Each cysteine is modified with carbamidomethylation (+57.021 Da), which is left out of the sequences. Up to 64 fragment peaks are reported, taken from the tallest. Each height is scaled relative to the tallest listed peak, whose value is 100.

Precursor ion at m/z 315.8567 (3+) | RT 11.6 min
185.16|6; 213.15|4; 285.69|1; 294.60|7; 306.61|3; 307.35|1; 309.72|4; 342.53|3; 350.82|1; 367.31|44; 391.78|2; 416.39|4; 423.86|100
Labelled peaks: 367.31 -> y6²⁺ | 423.86 -> y7²⁺ | 213.15 -> b2
Suggested sequence: VLRPSM(+15.99)VK [0.99]
Mods: oxidation on M6 | Monoisotopic mass: 944.5477 Da | Error: +0.6 ppm | Share of listed intensity explained: 82% | Backbone bonds with an ion: 2 of 7 | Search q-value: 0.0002 | From protein: Protein GrpE (grpE, A6QHC4) | Residues: 198-205 | Precursor neutral mass: 944.548 Da | Order taken from the database: R3-K8

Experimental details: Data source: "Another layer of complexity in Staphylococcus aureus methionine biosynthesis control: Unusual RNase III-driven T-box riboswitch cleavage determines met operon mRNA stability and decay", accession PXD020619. The analysed material came from Staphylococcus aureus subsp. aureus str. Newman. Sample conditions: strain: Newman; material: cells; medium: chemically defined medium without methionine; treatment: methionine addition after methionine deprivation; dose: 10 mM methionine; time: 60 min after methionine addition; method: Orbitrap Elite, label-free. The digestion used trypsin. Ions fragmented via CID. Fragment m/z values are accurate only to about 0.5.